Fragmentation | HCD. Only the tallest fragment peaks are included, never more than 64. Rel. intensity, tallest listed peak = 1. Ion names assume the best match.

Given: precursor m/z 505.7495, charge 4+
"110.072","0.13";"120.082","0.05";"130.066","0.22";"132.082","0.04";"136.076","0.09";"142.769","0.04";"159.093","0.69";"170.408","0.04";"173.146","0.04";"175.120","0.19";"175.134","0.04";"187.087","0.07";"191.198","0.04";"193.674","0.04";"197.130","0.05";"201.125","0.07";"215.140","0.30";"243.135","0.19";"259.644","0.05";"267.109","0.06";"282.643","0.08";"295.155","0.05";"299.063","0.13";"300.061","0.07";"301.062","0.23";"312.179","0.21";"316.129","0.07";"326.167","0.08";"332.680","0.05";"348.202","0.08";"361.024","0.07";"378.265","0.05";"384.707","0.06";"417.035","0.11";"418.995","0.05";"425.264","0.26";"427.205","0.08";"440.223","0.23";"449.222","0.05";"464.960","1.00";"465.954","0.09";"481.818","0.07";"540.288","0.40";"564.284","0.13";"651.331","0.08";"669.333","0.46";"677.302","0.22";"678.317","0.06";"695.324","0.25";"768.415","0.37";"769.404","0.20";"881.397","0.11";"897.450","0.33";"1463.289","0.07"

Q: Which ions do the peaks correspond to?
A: 175.120 -> y1; 312.179 -> y2; 425.264 -> y3; 540.288 -> y4; 669.333 -> y5; 768.415 -> y6; 384.707 -> y6^2+; 897.450 -> y7; 449.222 -> y7^2+; 348.202 -> b3; 564.284 -> b5; 282.643 -> b5^2+; 695.324 -> b6; 881.397 -> b7; 295.155 -> y2-17; 651.331 -> y5-18; 326.167 -> y5-18^2+; 440.223 -> y7-18^2+; 677.302 -> b6-18; 215.140 -> int. EL-28; 243.135 -> int. EL; 267.109 -> int. HE; 316.129 -> int. WE; 110.072 -> imm(H); 159.093 -> imm(W)

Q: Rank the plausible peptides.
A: PIHESMWELEVEDLHR (very high)

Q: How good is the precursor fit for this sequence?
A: Expected m/z 505.7453; deviation +8.3 ppm.

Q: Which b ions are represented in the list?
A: b3, b5, b6 and b7.